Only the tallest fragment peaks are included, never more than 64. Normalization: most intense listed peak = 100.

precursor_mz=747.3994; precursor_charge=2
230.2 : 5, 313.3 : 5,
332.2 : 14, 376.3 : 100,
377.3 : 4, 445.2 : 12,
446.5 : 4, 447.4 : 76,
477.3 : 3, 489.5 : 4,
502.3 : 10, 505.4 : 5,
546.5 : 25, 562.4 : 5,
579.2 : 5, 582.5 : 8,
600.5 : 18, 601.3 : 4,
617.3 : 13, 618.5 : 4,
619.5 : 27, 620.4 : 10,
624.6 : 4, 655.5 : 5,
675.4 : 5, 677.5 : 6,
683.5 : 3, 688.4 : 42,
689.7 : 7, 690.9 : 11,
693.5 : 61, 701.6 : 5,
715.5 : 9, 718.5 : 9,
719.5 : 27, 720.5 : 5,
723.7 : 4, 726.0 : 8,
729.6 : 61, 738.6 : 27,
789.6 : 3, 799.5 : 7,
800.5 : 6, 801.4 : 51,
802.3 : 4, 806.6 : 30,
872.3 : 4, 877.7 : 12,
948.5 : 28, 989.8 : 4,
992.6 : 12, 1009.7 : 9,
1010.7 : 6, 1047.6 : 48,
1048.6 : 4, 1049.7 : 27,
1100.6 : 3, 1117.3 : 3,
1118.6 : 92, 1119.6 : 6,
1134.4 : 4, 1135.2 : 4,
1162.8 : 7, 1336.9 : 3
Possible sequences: {"(+42.01)-AAM(+15.99)LGDAIM(+15.99)VAK(+229.16)": "99%"}
Modifications: acetylation on the N-terminus, oxidation on M3, oxidation on M9 and a TMT 6/10/11-plex tag on K12 | Explained intensity: 71% | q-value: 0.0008 | Taxon: Mus musculus | Observed mass: 1492.784 Da | Residues whose order the peaks leave open: none
Interpreted peaks: 332.2 is b3; 376.3 is y1; 377.3 is y1 isotope; 445.2 is b4; 447.4 is y2; 502.3 is b5; 546.5 is y3; 617.3 is b6; 618.5 is b6 isotope; 655.5 is y10^2; 675.4 is y4-H2O; 688.4 is b7; 690.9 is y11^2; 693.5 is y4; 738.6 is p-H2O^2; 789.6 is y5-NH3; 801.4 is b8; 802.3 is b8 isotope; 806.6 is y5; 877.7 is y6; 948.5 is b9; 992.6 is y7; 1047.6 is b10; 1048.6 is b10 isotope; 1049.7 is y8; 1100.6 is b11-H2O; 1118.6 is b11; 1119.6 is b11 isotope; 1162.8 is y9

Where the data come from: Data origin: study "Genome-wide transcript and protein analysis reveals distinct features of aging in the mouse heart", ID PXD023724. The sample was obtained from Mus musculus. Whole hearts lysed in SDS buffer, reduced/alkylated, methanol/chloroform precipitated, Lys-C/trypsin digested, TMT 10-plex labelled, basic reversed-phase fractionated into 24 fractions, LC-MS/MS on Orbitrap Fusion. Experimental condition: strain: Diversity Outbred; material: heart; mixed in run: 10 mice of ages 6, 12 and 18 months, both sexes. Proteolytic enzyme: trypsin. Tandem mass spectra were obtained on Orbitrap Fusion by means of CID fragmentation. Low-resolution MS/MS; allow 0.5 m/z on fragment masses.